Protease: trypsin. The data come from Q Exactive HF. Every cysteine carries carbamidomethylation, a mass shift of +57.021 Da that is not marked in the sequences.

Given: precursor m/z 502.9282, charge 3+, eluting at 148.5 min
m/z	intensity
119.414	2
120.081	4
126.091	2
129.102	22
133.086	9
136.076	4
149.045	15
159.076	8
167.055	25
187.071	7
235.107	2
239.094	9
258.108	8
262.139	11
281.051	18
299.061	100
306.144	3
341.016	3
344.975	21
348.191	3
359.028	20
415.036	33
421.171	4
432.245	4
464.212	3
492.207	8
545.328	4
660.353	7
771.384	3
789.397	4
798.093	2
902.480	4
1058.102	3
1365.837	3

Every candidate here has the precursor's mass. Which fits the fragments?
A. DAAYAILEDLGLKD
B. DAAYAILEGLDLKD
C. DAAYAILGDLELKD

DAAYAILEDLGLKD (A).

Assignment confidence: firm
Interpreted peaks: 136.08: imm. Y, 159.08: a2, 187.07: b2, 258.11: b3, 262.14: y2, 306.14: internal AAY, 348.19: internal YAI, 421.17: b4, 432.25: y4, 464.21: a5, 492.21: b5, 545.33: y5, 660.35: y6, 771.38: y7-H2O, 789.40: y7, 902.48: y8